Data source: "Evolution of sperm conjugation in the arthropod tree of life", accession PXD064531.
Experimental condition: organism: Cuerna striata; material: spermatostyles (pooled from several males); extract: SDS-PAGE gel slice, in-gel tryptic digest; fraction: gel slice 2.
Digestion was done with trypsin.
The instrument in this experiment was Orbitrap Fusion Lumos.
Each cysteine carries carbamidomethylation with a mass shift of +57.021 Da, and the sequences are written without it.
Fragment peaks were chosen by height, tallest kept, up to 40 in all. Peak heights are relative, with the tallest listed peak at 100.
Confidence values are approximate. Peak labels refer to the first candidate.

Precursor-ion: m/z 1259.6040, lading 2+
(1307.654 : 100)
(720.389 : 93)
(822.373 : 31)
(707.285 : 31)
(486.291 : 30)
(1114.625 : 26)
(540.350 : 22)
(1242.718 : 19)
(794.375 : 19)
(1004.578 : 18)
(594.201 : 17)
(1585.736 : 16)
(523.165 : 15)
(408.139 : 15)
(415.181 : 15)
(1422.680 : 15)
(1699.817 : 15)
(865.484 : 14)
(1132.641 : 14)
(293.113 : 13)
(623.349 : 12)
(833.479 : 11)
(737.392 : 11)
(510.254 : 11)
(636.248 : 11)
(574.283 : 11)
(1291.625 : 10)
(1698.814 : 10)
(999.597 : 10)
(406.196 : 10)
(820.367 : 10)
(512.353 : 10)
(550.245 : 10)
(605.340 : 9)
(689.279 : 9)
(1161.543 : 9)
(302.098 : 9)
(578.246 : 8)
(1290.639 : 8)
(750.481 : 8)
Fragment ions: y11 at 1307.654, b6 at 707.285, y4 at 486.291, y13 at 1585.736, internal DDYE at 523.165, internal DYE at 408.139, b4 at 415.181, y12 at 1422.680, y14 isotope at 1699.817, y7 at 865.484, internal YE at 293.113, y5 at 623.349, y6 at 737.392, y14 at 1698.814, internal YEI at 406.196, b7 at 820.367, a5 at 550.245, y5-H2O at 605.340, b6-H2O at 689.279, internal ADD at 302.098, b5 at 578.246, y11-NH3 at 1290.639
Likeliest peptide: LADDYEILYDPETDKNHPLEK, very high
Molecular formula: C112H168N26O40; Monoisotopic mass: 2517.1911 Da; Precursor mass error: +0.9 ppm; Explained intensity: 52%; Cleavages seen: 11 of 20; Observed mass: 2517.193 Da